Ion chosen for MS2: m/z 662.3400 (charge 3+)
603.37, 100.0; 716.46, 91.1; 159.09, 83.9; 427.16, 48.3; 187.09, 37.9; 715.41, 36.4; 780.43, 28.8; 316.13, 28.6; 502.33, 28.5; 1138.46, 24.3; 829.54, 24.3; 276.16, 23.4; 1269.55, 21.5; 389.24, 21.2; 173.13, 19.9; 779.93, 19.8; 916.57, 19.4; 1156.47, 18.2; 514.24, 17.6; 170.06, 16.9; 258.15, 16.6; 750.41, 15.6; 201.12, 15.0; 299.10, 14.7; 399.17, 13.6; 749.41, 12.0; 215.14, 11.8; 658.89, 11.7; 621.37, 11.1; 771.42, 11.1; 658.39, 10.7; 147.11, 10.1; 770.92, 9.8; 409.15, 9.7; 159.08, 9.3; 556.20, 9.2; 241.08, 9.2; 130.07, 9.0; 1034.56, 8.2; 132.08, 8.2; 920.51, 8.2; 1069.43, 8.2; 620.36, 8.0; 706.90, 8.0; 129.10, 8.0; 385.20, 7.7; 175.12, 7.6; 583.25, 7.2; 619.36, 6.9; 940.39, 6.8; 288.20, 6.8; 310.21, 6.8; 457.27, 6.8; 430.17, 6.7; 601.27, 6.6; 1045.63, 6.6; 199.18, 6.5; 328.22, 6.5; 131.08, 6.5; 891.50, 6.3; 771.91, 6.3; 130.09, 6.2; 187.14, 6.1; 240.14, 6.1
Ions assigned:
- y1 +K, 147.11
- y2 +E, 276.16
- y3 +I, 389.24
- y4 +L, 502.33
- y5 +T, 603.37
- y6 +I, 716.46
- y7 +L, 829.54
- y8 +S, 916.57
- y9 +E, 1045.63
- y11^2+ +NR, 658.39
- y12^2+ +N, 715.41
- y13^2+ +E, 779.93
- b2 +[Gln->pyro-Glu]-QE, 241.08
- b3 +W, 427.16
- b4 +E, 556.20
- b7 +NNR, 940.39
- b8 +E, 1069.43
- b9 +S, 1156.47
- b10 +L, 1269.55
- y1-H2O, 129.10
- y1-NH3, 130.09
- y2-H2O, 258.15
- y12-NH3^2+, 706.90
- y13-H2O^2+, 770.92
- y13-NH3^2+, 771.42
- b3-H2O, 409.15
- b9-H2O, 1138.46
- a3, 399.17
- int(SL-CO), 173.13
- int(IT-CO), 187.14
- int(SL), 201.12
- int(IT), 215.14
- int(LIT-H2O), 310.21
- int(EW), 316.13
- int(LIT), 328.22
- int(NNR), 385.20
- int(WEN), 430.17
- int(TLIE), 457.27
- int(ENNR), 514.24
- imm(W), 159.09
- y11^2+ iso1, 658.89
- y13^2+ iso1, 780.43
Shortlist:
  [Gln->pyro-Glu]-QEWENNRESLITLIEK, 99%
Modified residues: cyclisation to pyroglutamate on the N-terminus | Theoretical neutral mass: 1983.9902 Da | Precursor error: +4.0 ppm | Backbone bonds with an ion: 13 of 15 | Residues whose order the peaks leave open: Q1-E2, N6-R7

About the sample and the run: The origin of the sample is Homo sapiens. Enzymatic digestion was performed using trypsin. Precursors were fragmented using HCD.